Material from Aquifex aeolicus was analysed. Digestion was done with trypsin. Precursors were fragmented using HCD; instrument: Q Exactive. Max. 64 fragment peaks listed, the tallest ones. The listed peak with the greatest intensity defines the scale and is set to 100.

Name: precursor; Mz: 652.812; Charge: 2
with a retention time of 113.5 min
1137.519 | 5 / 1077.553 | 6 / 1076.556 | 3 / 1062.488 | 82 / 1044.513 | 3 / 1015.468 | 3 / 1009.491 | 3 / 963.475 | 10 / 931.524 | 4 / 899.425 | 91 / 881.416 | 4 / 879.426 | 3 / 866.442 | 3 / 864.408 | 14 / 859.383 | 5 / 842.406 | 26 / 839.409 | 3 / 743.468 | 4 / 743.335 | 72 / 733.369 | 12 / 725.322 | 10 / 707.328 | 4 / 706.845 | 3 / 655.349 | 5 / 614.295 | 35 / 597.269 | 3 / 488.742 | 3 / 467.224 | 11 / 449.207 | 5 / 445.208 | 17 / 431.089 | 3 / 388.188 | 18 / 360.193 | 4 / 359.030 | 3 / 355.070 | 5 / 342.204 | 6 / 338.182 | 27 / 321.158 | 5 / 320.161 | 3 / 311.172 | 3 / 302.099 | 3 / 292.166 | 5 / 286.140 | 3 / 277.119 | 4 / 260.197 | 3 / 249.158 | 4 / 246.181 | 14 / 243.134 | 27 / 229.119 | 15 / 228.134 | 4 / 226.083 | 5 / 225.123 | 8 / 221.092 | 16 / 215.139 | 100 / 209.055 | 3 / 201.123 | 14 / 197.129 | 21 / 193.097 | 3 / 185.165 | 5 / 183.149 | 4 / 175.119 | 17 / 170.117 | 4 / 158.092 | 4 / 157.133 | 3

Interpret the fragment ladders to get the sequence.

Precursor (2+) at m/z 652.812: neutral mass 1303.609 Da.

y ladder as read from the C-terminus, with water plus a proton (19.018) as the base:
y1 175.119: +156.101 = R
y2 338.182: +163.063 = Y
y3 467.224: +129.042 = E
y4 614.295: +147.071 = F
y5 743.335: +129.040 = E
y6 842.406: +99.071 = V
y7 899.425: +57.019 = G
y8 1062.488: +163.063 = Y
From: last y ion; to: whole peptide (MH+); difference: 242.13 = a gap, perhaps E + L/I, or K + N

Putting the steps together: <242.13>YGVEFEYR. This is not a full sequence.

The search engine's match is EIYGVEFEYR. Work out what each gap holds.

242.13 = EI (calculated 242.127)
Its calculated mass is 1303.608 Da, and the precursor gives 1303.609.

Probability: 0.99
Peak labels:
158.092 y1-NH3
175.119 y1
193.097 internal YG-CO
201.123 internal VE-CO
215.139 a2
221.092 internal YG
225.123 b2-H2O
229.119 internal VE
243.134 b2
277.119 internal EF
286.140 internal GVE
320.161 internal YGV
321.158 y2-NH3
338.182 y2
388.188 b3-H2O
445.208 b4-H2O
467.224 y3
597.269 y4-NH3
614.295 y4
725.322 y5-H2O
743.335 y5
842.406 y6
881.416 y7-H2O
899.425 y7
1062.488 y8